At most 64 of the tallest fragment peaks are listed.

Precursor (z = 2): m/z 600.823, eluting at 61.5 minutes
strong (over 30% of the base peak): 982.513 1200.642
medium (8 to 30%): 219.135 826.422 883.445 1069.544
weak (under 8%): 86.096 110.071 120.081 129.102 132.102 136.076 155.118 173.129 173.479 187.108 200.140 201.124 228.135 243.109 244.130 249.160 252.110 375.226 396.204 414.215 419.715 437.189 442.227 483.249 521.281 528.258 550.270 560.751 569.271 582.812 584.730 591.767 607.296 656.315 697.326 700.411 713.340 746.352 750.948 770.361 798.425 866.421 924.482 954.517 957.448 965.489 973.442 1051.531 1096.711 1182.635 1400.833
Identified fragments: 86.096 imm(L/I), 110.071 imm(H), 132.102 y1, 136.076 imm(Y), 187.108 int(VS), 201.124 y2-H2O, 219.135 y2, 228.135 int(GIG), 243.109 int(NQ), 244.130 int(GVS), 249.160 a2, 252.110 int(HN), 375.226 y4, 396.204 b3-H2O, 414.215 b3, 437.189 int(HNQG), 442.227 b8++, 483.249 b9-NH3++, 528.258 b4, 656.315 b5, 713.340 b6, 798.425 a7, 826.422 b7, 866.421 b8-NH3, 883.445 b8, 954.517 a9, 965.489 b9-NH3, 982.513 b9, 1051.531 b10-H2O, 1069.544 b10, 1200.642 p
Peptide call: YLHNQGIGVSL (prob. 0.99)
Calculated mass: 1199.6299 Da
Intensity explained: 84%
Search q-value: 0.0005
Protein match: Mitotic checkpoint serine/threonine-protein kinase BUB1 beta (BUB1B, O60566)
Location: 141-151
Species: Homo sapiens
Measured neutral mass: 1199.631 Da
Stretches of unproven order: Y1-H3

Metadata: The specimen is from Homo sapiens. Conditions of this sample: run type: fraction series; strain: SK-N-MC expressing HLA-A*02:01; material: cells; health: Ewing sarcoma; treatment: untreated; extract: HLA class I peptides (bb7.2 immunoprecipitation); fraction: 1. Prep note: protease digestion skipped. Data acquired on Orbitrap Fusion.